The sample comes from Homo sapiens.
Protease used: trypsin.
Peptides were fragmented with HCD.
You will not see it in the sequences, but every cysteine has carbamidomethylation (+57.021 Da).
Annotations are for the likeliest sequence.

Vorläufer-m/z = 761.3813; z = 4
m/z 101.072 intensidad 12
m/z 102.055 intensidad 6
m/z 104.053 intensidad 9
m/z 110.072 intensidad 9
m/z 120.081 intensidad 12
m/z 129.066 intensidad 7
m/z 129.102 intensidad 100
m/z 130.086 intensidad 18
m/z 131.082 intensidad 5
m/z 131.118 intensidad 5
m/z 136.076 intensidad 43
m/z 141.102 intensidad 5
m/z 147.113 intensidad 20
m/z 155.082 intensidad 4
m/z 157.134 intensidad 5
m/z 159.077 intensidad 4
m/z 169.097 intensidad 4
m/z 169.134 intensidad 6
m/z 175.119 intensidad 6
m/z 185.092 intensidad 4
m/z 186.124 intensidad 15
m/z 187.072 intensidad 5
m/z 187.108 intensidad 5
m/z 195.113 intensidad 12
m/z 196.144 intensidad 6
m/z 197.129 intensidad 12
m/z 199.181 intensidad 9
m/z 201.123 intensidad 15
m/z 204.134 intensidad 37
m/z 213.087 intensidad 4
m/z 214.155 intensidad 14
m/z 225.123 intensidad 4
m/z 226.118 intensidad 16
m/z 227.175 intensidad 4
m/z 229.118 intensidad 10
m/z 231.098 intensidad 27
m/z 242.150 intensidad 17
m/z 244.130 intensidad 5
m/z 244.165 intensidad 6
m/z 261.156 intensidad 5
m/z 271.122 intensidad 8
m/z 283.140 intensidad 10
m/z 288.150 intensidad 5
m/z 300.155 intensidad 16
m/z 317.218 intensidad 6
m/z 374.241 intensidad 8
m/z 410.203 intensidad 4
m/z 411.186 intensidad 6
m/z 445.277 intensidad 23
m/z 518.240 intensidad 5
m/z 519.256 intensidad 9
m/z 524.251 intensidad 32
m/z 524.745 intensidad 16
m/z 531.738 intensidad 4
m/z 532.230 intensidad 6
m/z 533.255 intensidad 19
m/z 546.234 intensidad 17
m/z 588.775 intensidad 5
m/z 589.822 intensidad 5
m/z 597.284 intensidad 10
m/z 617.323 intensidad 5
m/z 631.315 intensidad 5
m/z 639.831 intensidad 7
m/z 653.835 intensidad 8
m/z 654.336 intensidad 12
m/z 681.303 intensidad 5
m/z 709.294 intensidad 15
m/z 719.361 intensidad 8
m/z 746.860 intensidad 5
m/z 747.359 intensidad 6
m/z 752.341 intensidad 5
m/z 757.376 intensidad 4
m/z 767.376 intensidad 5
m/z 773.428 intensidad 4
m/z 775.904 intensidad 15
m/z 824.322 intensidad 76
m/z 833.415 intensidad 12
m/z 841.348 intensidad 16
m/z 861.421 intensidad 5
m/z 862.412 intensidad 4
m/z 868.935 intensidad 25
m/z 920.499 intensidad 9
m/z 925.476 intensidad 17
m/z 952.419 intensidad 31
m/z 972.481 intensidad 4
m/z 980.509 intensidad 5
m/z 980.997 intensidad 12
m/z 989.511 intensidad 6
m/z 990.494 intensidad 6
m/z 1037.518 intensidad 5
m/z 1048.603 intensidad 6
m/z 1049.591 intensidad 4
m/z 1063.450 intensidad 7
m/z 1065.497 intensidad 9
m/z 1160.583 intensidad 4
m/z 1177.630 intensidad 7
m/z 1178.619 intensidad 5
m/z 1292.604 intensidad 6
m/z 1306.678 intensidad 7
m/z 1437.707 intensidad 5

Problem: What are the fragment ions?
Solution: y_1+ 147.113 | y_2+ 204.134 | y_3+ 317.218 | y_4+ 374.241 | y_5+ 445.277 | y_7+ 617.323 | y_8+ 773.428 | y_9+ 920.499 | y_10+ 1048.603 | y_11+ 1177.630 | y_12+ 1306.678 | y_13+ 1437.707 | y_13++ 719.361 | y_14++ 775.904 | y_15++ 833.415 | y_17++ 925.476 | y_18++ 989.511 | b_2+ 288.150 | b_4+ 546.234 | b_5+ 709.294 | b_6+ 824.322 | b_7+ 952.419 | b_8+ 1065.497 | b_8++ 533.255 | b_9++ 597.284 | b_10++ 653.835 | b_12++ 746.860 | b_18+++ 757.376 | y_1-H2O+ 129.102 | y_1-NH3+ 130.086 | y_2-H2O+ 186.124 | y_2-NH3+ 187.108 | y_18-H2O++ 980.509 | y_18-NH3++ 980.997 | b_2-NH3+ 271.122 | b_8-H2O++ 524.251 | b_8-NH3++ 524.745 | b_9-NH3++ 588.775 | a_4+ 518.240 | a_5+ 681.303 | internal AG 129.066 | internal AD-CO 159.077 | internal AD 187.072 | internal DL-CO 201.123 | internal IQ-CO 214.155 | internal DL 229.118 | internal IQ 242.150 | internal DK 244.130 | internal IAD 300.155 | Imm-Q 101.072 | Imm-E 102.055 | Imm-M 104.053 | Imm-F 120.081 | Imm-Y 136.076 | b_10++ iso1 654.336 | b_12++ iso1 747.359

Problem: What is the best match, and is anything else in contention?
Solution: MREEYDKIQIADLMEEKFRGDAGLGK 99%

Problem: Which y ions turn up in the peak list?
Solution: y1, y2, y3, y4, y5, y7, y8, y9, y10, y11, y12, y13, y14, y15, y17 and y18.

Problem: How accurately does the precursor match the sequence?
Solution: With a calculated m/z of 761.3810, the error comes to +0.3 ppm.